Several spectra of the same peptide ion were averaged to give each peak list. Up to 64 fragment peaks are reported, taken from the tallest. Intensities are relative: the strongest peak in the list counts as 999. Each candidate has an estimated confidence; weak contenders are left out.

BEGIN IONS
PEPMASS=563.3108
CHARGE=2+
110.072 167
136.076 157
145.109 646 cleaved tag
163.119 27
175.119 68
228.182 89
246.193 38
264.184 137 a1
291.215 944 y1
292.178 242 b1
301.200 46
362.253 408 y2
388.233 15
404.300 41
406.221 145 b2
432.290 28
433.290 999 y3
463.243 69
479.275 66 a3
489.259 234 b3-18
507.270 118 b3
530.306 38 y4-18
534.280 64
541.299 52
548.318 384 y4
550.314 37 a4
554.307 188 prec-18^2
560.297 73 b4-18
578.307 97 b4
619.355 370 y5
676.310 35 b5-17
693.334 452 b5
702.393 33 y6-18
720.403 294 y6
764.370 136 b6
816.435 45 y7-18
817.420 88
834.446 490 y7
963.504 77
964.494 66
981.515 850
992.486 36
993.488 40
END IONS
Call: (itraq4)-FNTADAAK(itraq4) - firm
Formula: C44[13C]6H80N12[15N]2O15
Theoretical neutral mass: 1124.6070 Da
Bond coverage: 7 of 7

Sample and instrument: Sample species: Plasmodium falciparum. The fragments were produced by HCD.